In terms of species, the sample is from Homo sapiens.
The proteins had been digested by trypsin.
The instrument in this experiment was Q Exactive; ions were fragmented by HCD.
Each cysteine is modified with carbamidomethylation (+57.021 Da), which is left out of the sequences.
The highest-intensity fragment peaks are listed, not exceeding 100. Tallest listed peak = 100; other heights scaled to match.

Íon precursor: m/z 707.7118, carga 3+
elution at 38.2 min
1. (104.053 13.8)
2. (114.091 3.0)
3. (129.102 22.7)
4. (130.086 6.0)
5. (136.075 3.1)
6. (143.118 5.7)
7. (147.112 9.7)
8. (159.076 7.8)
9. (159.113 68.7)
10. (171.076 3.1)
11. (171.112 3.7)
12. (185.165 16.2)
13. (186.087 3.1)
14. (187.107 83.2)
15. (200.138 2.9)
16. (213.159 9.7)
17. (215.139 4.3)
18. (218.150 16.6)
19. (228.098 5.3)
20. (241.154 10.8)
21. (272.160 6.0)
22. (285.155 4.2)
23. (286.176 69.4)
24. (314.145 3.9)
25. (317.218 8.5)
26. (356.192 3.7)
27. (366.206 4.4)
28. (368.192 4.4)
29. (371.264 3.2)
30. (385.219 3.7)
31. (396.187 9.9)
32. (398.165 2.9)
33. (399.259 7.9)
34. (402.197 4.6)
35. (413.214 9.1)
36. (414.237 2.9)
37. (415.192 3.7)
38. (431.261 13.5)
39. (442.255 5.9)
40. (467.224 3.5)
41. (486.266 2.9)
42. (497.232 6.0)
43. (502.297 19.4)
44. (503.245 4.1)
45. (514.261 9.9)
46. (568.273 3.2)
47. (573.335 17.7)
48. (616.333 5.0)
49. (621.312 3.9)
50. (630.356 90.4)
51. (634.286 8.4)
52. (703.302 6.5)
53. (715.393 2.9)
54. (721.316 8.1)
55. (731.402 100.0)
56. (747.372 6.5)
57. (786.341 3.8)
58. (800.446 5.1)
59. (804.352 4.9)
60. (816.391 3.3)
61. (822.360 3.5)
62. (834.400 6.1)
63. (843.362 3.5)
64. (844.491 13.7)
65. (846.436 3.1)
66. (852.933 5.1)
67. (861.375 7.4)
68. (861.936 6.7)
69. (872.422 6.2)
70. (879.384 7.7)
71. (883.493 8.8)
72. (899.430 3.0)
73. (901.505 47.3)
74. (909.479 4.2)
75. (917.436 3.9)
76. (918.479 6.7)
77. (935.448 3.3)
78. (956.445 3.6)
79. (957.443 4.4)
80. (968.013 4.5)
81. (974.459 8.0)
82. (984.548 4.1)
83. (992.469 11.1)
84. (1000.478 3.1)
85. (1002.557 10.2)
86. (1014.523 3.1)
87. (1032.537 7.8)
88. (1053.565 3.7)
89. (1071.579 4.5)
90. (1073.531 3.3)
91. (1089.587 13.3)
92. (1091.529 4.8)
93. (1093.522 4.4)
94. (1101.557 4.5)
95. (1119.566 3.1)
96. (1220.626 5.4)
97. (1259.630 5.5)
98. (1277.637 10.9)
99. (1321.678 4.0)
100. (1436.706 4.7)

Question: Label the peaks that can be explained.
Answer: y1 = 147.112; y2 = 218.150; y3 = 317.218; y3²⁺ = 159.113; y4 = 431.261; y5 = 502.297; y6 = 573.335; y7 = 630.356; y8 = 731.402; y8²⁺ = 366.206; y9 = 844.491; y11 = 1002.557; y12 = 1089.587; y14 = 1321.678; y15 = 1436.706; y18²⁺ = 861.936; y19²⁺ = 918.479; y20²⁺ = 968.013; b2 = 187.107; b3 = 286.176; b4 = 399.259; b8 = 800.446; b9 = 901.505; b10 = 1032.537; b11 = 1119.566; b12 = 1220.626; b13 = 1277.637; y1-H2O = 129.102; y1-NH3 = 130.086; y2-H2O = 200.138; y4-NH3 = 414.237; y11-H2O = 984.548; y12-H2O = 1071.579; y18-H2O²⁺ = 852.933; y19-H2O²⁺ = 909.479; b9-H2O = 883.493; b10-H2O = 1014.523; b11-H2O = 1101.557; b13-H2O = 1259.630; a4 = 371.264; int. IG-CO = 143.118; int. GT = 159.076; int. IG = 171.112; int. VI-CO = 185.165; int. AN = 186.087; int. VI = 213.159; int. LT = 215.139; int. IGT = 272.160; int. ANV = 285.155; int. GAAN = 314.145; int. AANV = 356.192; int. GTKD = 402.197; immonium M = 104.053

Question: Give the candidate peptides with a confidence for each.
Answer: SVVIGTKDTMSTGLTGAANVAK (99%)

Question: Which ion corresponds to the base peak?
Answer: The identity of the m/z 731.402 peak is y8: the last 8 residues (TGAANVAK), charge 1+.

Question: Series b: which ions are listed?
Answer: b2, b3, b4, b8, b9, b10, b11, b12 and b13.